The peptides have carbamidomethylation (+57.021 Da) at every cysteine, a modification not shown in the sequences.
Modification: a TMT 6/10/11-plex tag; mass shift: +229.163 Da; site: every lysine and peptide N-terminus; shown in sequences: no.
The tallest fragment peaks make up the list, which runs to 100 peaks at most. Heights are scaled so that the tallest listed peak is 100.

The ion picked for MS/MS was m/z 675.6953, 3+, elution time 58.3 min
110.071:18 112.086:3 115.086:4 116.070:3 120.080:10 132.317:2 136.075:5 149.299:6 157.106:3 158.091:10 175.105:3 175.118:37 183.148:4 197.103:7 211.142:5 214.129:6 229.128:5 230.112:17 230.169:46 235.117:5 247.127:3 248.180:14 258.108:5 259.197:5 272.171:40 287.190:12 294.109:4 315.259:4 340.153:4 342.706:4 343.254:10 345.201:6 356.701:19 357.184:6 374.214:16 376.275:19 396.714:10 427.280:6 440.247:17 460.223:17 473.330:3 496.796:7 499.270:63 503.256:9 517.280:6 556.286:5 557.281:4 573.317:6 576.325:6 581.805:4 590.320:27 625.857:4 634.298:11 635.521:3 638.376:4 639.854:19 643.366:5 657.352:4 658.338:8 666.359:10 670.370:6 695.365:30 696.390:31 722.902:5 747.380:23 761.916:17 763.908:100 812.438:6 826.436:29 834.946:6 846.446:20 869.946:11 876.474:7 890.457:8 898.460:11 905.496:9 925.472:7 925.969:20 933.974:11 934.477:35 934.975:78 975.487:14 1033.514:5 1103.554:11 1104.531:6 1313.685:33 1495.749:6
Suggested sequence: GPDGRPLQEVIMEQAR
ID confidence: very high
Mods: only the fixed ones
Calculated monoisotopic mass: 2024.0676 Da
Precursor error: -1.7 ppm
Matched intensity: 61%
Backbone bonds with an ion: 13 of 15
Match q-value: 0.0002
Protein match: Complex I intermediate-associated protein 30, mitochondrial (Ndufaf1, Q9CWX2)
Organism: Mus musculus
Measured neutral mass: 2024.064 Da
Residues whose order the peaks leave open: P2-D3, P6-L7
Peak annotations:
* 175.12 = y1
* 374.21 = y3
* 503.26 = y4
* 634.30 = y5
* 747.38 = y6
* 846.45 = y7
* 975.49 = y8
* 1103.55 = y9
* 1313.69 = y11
* 657.35 = y11^2
* 763.91 = y13^2
* 869.95 = y15^2
* 287.19 = b1
* 499.27 = b3
* 556.29 = b4
* 356.70 = b5^2
* 590.32 = b9^2
* 639.85 = b10^2
* 696.39 = b11^2
* 761.92 = b12^2
* 826.44 = b13^2
* 890.46 = b14^2
* 925.97 = b15^2
* 158.09 = y1-NH3
* 229.13 = y2-NH3
* 357.18 = y3-NH3
* 695.37 = b5-NH3
* 396.71 = b6-NH3^2
* 905.50 = b7-NH3
* 517.28 = b8-NH3^2
* 581.81 = b9-NH3^2
* 259.20 = a1
* 183.15 = PL-CO internal
* 211.14 = PL internal
* 214.13 = GR internal
* 230.11 = QE-CO internal
* 258.11 = QE internal
* 112.09 = Imm-R-NH3
* 230.17 = intact tag

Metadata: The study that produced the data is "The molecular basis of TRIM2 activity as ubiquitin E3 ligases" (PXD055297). Organisms in this study: Homo sapiens and Mus musculus. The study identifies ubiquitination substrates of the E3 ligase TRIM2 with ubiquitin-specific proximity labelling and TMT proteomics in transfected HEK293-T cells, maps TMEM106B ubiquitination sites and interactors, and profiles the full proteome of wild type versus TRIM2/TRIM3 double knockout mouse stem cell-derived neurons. Sample details: method: TMT isobaric labelling, high pH reversed-phase fractionation, nanoLC-MS/MS DDA; fraction: fraction 10. The proteins underwent trypsin digestion. Fragmentation = HCD.